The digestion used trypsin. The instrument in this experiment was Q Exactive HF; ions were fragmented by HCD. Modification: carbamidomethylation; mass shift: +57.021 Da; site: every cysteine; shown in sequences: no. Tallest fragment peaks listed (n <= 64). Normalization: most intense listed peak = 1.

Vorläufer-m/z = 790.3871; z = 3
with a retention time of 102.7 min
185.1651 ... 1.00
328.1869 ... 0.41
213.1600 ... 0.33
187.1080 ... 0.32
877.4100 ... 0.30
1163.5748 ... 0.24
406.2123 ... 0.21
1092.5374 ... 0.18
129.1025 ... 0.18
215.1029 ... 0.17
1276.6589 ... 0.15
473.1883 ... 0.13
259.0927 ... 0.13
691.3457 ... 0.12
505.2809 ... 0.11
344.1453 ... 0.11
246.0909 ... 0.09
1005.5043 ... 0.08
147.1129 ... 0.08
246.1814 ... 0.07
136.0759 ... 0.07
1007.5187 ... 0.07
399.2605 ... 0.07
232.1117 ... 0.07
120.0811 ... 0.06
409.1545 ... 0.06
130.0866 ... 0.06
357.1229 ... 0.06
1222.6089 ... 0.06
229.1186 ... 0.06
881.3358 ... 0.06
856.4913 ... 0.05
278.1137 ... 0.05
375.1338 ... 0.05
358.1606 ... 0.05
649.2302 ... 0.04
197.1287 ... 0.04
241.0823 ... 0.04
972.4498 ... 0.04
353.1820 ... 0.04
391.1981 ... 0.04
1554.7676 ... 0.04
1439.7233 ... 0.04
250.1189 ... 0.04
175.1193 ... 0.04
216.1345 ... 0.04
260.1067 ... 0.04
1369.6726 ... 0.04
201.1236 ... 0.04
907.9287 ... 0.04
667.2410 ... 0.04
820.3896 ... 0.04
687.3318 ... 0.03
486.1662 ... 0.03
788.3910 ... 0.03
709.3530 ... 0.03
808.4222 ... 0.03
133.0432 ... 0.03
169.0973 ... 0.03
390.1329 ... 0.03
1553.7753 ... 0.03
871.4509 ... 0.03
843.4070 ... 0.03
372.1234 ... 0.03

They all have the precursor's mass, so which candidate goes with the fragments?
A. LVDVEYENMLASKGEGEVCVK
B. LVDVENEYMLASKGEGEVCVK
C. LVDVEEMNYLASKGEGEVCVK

Candidate C.

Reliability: 0.99
Labelled peaks: {"a2": 185.1651, "b3": 328.1869, "b2": 213.1600, "internal VD-CO": 187.1080, "y8": 877.4100, "y11": 1163.5748, "y3": 406.2123, "y10": 1092.5374, "y1-H2O": 129.1025, "internal VD": 215.1029, "y12": 1276.6589, "internal DVEE": 473.1883, "internal EE": 259.0927, "y6": 691.3457, "y4": 505.2809, "internal DVE": 344.1453, "internal MN": 246.0909, "y9": 1005.5043, "y1": 147.1129, "y2": 246.1814, "imm(Y)": 136.0759, "internal VC-CO": 232.1117, "internal MNY": 409.1545, "y1-NH3": 130.0866, "internal EMN-H2O": 357.1229, "internal VE": 229.1186, "internal NY": 278.1137, "internal EMN": 375.1338, "internal VEE": 358.1606, "internal EE-H2O": 241.0823, "internal NYL": 391.1981, "y14+i": 1554.7676, "y13": 1439.7233, "internal NY-CO": 250.1189, "internal SK": 216.1345, "internal VC": 260.1067, "internal VE-CO": 201.1236, "y7": 820.3896, "imm(C(cam))": 133.0432, "internal EEM": 390.1329, "y14": 1553.7753, "internal EEM-H2O": 372.1234}